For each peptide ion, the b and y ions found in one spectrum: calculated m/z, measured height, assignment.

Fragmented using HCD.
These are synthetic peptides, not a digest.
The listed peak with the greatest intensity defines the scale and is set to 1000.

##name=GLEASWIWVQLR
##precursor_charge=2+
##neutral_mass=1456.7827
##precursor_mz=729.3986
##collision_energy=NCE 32
"m/z","int","Annotation"
"171.1128","411","b2"
"175.1190","132","y1"
"288.2030","83","y2"
"300.1554","234","b3"
"371.1925","62","b4"
"416.2616","217","y3"
"458.2245","65","b5"
"515.3300","280","y4"
"644.3038","51","b6"
"701.4093","1000","y5"
"814.4934","752","y6"
"1000.5727","548","y7"
"1087.6047","652","y8"
"1158.6418","383","y9"
"1287.6844","115","y10"

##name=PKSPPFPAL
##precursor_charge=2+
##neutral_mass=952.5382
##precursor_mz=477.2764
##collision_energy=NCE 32
"m/z","int","Annotation"
"132.1019","141","y1"
"203.1390","114","y2"
"205.6235","5","b4^2"
"226.1550","271","b2"
"254.1499","178","b5^2"
"300.1918","1000","y3"
"313.1870","80","b3"
"327.6841","83","b6^2"
"376.2105","189","b7^2"
"410.2398","72","b4"
"411.7291","48","b8^2"
"447.2602","40","y4"
"507.2926","122","b5"
"544.3130","36","y5"
"641.3657","156","y6"
"654.3610","632","b6"
"728.3978","27","y7"
"751.4138","6","b7"
"822.4509","91","b8"
"856.4927","46","y8"

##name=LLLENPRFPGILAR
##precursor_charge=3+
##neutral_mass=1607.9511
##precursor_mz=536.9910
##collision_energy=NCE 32
"m/z","int","Annotation"
"175.1190","30","y1"
"227.1754","122","b2"
"246.1561","4","y2"
"313.7029","7","y6^2"
"340.2595","7","b3"
"359.2401","7","y3"
"387.2371","1","y7^2"
"465.2876","4","y8^2"
"469.3021","2","b4"
"472.3242","3","y4"
"513.8140","96","y9^2"
"529.3456","8","y5"
"569.3244","1","b10^2"
"570.8354","153","y10^2"
"626.3984","27","y6"
"635.3568","249","y11^2"
"691.8988","1000","y12^2"
"717.9270","1","b13^2"
"748.4408","248","y13^2"
"773.4669","16","y7"
"836.4988","1","b7"
"983.5673","1","b8"
"1137.6415","5","b10"

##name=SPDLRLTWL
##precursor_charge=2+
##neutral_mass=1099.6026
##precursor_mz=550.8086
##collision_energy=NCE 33
"m/z","int","Annotation"
"132.1019","426","y1"
"185.0921","222","b2"
"300.1190","187","b3"
"318.1812","252","y2"
"341.6978","33","b6^2"
"392.2216","105","b7^2"
"485.2613","75","b8^2"
"507.2926","314","y8^2"
"569.3042","147","b5"
"682.3882","115","b6"
"688.4141","245","y5"
"783.4359","779","b7"
"801.4981","418","y6"
"916.5251","1000","y7"
"969.5153","305","b8"
"1013.5778","110","y8"